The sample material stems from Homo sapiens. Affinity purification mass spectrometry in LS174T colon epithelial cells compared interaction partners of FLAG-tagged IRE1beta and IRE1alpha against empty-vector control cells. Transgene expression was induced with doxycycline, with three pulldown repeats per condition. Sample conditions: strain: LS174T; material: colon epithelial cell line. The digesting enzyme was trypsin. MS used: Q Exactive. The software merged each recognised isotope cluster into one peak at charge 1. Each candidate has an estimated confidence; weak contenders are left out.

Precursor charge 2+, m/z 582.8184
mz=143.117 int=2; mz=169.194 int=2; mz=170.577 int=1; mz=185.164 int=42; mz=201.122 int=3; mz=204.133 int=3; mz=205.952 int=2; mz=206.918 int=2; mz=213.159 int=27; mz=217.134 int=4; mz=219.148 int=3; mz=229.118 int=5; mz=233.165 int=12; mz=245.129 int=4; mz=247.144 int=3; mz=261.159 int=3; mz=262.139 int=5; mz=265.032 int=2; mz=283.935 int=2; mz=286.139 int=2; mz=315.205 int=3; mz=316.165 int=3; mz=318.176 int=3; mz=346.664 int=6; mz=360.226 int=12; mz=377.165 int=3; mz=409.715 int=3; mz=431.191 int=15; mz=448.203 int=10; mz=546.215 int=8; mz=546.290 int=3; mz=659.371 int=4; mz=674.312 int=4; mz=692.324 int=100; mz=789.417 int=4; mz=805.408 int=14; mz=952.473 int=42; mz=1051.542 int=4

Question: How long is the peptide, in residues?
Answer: 10 amino acid residues.

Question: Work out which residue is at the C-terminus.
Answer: Lysine (K)

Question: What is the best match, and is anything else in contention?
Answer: LVFLPFADDK (very high)

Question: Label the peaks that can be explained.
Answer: 185.16 -> a2+, 213.16 -> b2+, 217.13 -> internal-PF-CO, 219.15 -> internal-VF-CO, 233.17 -> internal-FL-CO, 245.13 -> internal-PF, 247.14 -> internal-VF, 261.16 -> internal-FL, 262.14 -> y2+, 316.17 -> internal-PFA, 346.66 -> y6++, 360.23 -> b3+, 377.17 -> y3+, 431.19 -> internal-PFAD, 448.20 -> y4+, 546.22 -> internal-PFADD, 674.31 -> y6-H2O+, 692.32 -> y6+, 805.41 -> y7+, 952.47 -> y8+, 1051.54 -> y9+

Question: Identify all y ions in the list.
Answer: y2, y3, y4, y6, y7, y8 and y9.

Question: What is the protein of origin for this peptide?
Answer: X-ray repair cross-complementing protein 6 (XRCC6, P12956), residues 434 to 443.